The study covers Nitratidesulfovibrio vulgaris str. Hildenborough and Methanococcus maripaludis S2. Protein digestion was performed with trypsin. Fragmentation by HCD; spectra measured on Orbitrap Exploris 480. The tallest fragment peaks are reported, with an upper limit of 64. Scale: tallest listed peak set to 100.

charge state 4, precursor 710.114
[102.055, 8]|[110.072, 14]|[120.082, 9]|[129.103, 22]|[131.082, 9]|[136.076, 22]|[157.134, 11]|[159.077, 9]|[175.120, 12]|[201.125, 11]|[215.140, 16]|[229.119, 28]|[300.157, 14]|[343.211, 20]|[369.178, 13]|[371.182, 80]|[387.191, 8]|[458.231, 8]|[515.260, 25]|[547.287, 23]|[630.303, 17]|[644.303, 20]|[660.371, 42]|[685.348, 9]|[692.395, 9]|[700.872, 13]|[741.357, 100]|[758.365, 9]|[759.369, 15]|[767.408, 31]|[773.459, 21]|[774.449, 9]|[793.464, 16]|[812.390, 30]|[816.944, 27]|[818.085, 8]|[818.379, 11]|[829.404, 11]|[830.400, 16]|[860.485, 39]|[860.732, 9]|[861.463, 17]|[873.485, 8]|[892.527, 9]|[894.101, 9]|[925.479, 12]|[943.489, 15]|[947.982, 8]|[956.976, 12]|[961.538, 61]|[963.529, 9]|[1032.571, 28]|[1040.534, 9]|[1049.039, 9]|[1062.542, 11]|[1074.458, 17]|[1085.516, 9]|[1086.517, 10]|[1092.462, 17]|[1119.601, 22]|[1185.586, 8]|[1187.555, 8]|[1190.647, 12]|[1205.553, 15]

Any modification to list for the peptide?
No.

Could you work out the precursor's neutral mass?
2836.427 Da; that is (m/z − 1.00728) times 4.

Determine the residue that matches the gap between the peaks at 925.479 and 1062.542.
The gap equals 137.063 and corresponds to histidine (H), which has a residue mass of 137.059.

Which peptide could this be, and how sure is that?
ELEFHADSYLVTEKLHLAPEGDAPR, 99%

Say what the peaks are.
175.120 -> y1, 343.211 -> y3, 515.260 -> y5, 644.303 -> y6, 741.357 -> y7, 371.182 -> y7++, 812.390 -> y8, 925.479 -> y9, 1062.542 -> y10, 767.408 -> y14++, 816.944 -> y15++, 873.485 -> y16++, 1092.462 -> b9, 1205.553 -> b10, 956.976 -> b16++, 1049.039 -> b18++, 1074.458 -> b9-H2O, 947.982 -> b16-H2O++, 1040.534 -> b18-NH3++, 102.055 -> a1, 215.140 -> a2, 201.125 -> int(VT), 110.072 -> Imm-H, 120.082 -> Imm-F, 136.076 -> Imm-Y
Another precursor seems to contribute: LDASATSILTEAAR, charge 2, m/z 709.88; its peaks: 229.119 -> b2, 300.157 -> b3, 387.191 -> b4, 547.287 -> y5, 660.371 -> y6, 773.459 -> y7, 860.485 -> y8, 961.538 -> y9, 1032.571 -> y10, 1119.601 -> y11, 1190.647 -> y12